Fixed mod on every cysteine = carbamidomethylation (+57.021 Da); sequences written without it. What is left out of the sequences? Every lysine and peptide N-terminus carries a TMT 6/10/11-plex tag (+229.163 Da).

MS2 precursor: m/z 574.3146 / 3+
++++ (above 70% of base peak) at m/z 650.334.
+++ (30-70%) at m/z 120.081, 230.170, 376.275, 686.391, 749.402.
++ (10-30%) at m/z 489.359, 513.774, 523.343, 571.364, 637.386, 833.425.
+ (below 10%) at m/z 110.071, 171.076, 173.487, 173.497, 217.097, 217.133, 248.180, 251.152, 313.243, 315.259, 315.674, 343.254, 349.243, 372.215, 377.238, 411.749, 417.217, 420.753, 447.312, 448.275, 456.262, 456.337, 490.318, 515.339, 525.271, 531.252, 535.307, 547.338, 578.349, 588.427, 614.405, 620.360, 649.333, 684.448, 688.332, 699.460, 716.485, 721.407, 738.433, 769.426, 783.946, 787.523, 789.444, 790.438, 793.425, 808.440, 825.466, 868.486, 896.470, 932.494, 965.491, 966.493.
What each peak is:
376.275 y1
523.343 y2
637.386 y3
738.433 y4
825.466 y5
377.238 b1
448.275 b2
535.307 b3
650.334 b4
749.402 b5
896.470 b6
620.360 y3-NH3
721.407 y4-NH3
808.440 y5-NH3
965.491 b7-H2O
349.243 a1
120.081 immonium F
230.170 intact tag
966.493 b7-H2O iso1
Candidates, best first:
- FASDVFSTNFK (99%)
Monoisotopic mass: 1719.9238 Da
Explained intensity: 61%
Stretches of unproven order: none
Probable co-eluting peptide: LIDDM(+15.99)VAQVLK (3+, m/z 573.68): b2 456.337, y2 489.359, b3 571.364, y3 588.427, b4 686.391, y4 716.485, y5 787.523, b5 833.425, b6 932.494

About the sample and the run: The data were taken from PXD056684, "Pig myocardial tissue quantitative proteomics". The sample analysed here came from Sus scrofa domesticus. Experimental condition: strain: Large White; material: myocardial tissue. The digesting enzyme was trypsin. Acquisition details: instrument Orbitrap Fusion, fragmentation HCD.